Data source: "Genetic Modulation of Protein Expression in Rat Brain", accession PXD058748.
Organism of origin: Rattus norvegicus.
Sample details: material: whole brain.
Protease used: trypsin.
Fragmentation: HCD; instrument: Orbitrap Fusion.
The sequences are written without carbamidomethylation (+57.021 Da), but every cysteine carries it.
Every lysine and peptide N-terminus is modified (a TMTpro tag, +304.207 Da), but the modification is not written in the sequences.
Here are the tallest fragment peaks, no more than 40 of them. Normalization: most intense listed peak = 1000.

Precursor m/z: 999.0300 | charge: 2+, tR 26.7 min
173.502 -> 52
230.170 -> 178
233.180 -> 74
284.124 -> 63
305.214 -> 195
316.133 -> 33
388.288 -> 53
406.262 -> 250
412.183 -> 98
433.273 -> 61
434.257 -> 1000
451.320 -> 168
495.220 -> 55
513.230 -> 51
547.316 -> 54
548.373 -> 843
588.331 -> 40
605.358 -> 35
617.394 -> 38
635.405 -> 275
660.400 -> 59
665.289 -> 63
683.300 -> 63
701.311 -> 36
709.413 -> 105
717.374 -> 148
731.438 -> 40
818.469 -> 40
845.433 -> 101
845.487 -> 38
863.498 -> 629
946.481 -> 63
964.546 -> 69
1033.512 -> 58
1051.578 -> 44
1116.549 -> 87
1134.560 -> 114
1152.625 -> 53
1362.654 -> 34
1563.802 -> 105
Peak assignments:
y1 +K 451.320
y2 +P 548.373
y3 +S 635.405
y5 +PM 863.498
y6 +T 964.546
y7 +S 1051.578
y8 +T 1152.625
y12 1563.802
b1 +E 434.257
b3 +PG 588.331
b4 +E 717.374
b5 +Q 845.433
b6 +T 946.481
b7 +S 1033.512
b8 +T 1134.560
b10 +PM 1362.654
y3-H2O 617.394
y5-H2O 845.487
b8-H2O 1116.549
a1 406.262
int PGE 284.124
int PMS 316.133
int PGEQ 412.183
int PGEQT 513.230
cleaved tag 305.214
Plausible peptides: {"EPGEQTSTPMSPK": "99%"}
Calculated mass: 1996.0432 Da
Share of listed intensity explained: 83%
Bond coverage: 10 of 12
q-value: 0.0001
Species: Rattus norvegicus
Observed mass: 1996.045 Da
Order taken from the database: P2-G3, P9-M10